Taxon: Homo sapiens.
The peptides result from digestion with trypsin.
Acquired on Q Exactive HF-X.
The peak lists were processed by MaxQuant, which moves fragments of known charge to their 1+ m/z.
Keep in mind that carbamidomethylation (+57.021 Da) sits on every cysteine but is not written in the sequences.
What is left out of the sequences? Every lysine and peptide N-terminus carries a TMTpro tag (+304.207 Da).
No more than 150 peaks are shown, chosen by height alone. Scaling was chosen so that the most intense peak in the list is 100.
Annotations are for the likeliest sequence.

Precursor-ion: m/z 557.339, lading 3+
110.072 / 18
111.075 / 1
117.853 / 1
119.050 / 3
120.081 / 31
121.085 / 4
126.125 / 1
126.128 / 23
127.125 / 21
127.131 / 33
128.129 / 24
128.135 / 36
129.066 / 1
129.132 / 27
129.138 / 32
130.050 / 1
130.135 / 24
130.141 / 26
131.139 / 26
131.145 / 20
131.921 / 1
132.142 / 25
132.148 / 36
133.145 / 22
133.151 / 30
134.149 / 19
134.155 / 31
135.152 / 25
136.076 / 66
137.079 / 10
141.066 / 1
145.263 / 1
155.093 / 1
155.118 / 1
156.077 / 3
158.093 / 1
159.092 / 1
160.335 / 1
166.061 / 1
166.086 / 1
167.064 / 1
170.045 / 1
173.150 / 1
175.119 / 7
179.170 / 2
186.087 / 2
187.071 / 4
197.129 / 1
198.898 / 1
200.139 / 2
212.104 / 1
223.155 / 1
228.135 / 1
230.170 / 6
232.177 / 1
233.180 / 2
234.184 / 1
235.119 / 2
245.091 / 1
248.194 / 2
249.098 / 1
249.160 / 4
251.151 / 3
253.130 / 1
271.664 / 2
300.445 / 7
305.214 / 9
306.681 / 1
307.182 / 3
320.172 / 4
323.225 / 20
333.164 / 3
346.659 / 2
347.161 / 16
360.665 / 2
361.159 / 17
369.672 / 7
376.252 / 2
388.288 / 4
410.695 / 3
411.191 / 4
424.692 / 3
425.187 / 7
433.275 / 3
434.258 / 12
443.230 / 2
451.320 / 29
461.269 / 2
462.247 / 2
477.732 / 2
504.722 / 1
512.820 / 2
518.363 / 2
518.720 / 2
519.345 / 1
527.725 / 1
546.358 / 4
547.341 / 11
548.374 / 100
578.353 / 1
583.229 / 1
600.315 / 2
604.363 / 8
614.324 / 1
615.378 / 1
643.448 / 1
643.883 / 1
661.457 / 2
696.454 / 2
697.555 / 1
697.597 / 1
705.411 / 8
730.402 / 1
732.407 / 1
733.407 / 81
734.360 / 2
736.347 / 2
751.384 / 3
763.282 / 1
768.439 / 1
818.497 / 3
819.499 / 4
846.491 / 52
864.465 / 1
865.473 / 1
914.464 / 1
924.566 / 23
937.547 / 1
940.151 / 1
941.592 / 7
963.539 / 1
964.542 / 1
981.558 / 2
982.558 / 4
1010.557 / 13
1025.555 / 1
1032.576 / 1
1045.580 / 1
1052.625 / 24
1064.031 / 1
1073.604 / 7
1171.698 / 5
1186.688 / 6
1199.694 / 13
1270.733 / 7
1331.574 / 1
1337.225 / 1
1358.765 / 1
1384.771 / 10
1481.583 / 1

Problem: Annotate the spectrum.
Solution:
y1+ +K 451.320
y2+ +P 548.374
y3+ +L 661.457
b1+ +E 434.258
b2+ +I 547.341
b3+ +G 604.363
b4+ +E 733.407
b5+ +L 846.491
y3-H2O+ 643.448
a2+ 519.345
a4+ 705.411
a5+ 818.497
internal-GE 187.071
imm(Y) 136.076
tag ion 305.214
tag reporter 126.125
tag reporter 126.128
tag reporter 127.125
tag reporter 127.131
tag reporter 128.129
tag reporter 128.135
tag reporter 129.132
tag reporter 129.138
tag reporter 130.135
tag reporter 130.141
tag reporter 131.139
tag reporter 131.145
tag reporter 132.142
tag reporter 132.148
tag reporter 133.145
tag reporter 133.151
tag reporter 134.149
tag reporter 134.155
tag reporter 135.152
imm(Y) 13C 137.079

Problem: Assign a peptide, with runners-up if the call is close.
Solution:
- EIGELYLPK (0.99)

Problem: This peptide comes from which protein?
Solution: Alpha-1-antichymotrypsin (SERPINA3, P01011), residues 307 to 315.